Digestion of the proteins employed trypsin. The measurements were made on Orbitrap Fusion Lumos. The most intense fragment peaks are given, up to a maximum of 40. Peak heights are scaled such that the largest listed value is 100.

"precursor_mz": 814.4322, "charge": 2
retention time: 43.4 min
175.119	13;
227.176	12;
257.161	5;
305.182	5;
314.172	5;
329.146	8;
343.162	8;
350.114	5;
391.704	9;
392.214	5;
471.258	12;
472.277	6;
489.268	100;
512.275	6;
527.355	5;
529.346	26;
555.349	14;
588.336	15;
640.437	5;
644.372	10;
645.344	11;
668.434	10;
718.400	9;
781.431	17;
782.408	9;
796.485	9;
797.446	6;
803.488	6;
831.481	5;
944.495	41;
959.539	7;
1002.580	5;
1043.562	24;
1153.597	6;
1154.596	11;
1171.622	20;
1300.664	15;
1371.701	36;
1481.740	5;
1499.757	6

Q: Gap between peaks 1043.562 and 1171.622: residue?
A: The match is glutamine (Q): gap 128.060, residue mass 128.059.

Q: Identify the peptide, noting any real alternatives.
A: KQAEQVYHDALVAR [secure, 99%]

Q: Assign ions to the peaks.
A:
y1 175.119
y5 529.346
y6 644.372
y7 781.431
y8 944.495
y9 1043.562
y10 1171.622
y11 1300.664
y12 1371.701
y13 1499.757
b2 257.161
y10-NH3 1154.596
y13-H2O 1481.740
internal QAE 329.146